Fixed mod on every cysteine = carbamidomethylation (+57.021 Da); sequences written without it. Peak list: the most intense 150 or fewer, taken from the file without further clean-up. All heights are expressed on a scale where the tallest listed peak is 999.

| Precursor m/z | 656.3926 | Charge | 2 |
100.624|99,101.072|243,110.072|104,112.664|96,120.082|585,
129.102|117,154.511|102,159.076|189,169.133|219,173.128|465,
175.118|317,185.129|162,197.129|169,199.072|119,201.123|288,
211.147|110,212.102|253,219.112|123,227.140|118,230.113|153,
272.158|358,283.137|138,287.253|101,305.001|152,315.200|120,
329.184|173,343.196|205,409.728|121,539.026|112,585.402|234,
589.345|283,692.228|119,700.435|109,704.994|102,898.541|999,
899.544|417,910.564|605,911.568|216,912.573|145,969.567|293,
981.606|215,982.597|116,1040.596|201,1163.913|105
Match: SALAAPVLPVFAR
P(correct): 99%
PTMs: none; Monoisotopic mass: 1310.7711 Da; Mass error: -0.3 ppm; Explained intensity: 36%; Backbone bonds with an ion: 6 of 12; Neutral mass: 1310.771 Da; Order taken from the database: S1-A2, P6-L8, P9-A12
Fragment matches:
* 175.118 = y1
* 589.345 = y5
* 898.541 = y8
* 159.076 = b2
* 272.158 = b3
* 343.196 = b4
* 315.200 = a4
* 120.082 = immonium F
* 899.544 = y8 iso1
Looks chimeric with: SLQAPLDVLVVR (2+, m/z 655.40): b2 201.123, y5 585.402, y6 700.435, y8 910.564, y9 981.606

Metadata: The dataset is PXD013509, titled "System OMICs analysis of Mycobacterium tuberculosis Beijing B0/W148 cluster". The material is from Mycobacterium tuberculosis. Recorded for this sample: material: cells; medium: Middlebrook 7H9 with OADC; extract: whole-cell lysate, in-gel trypsin digest. Cleaved with trypsin. Acquired on Q Exactive.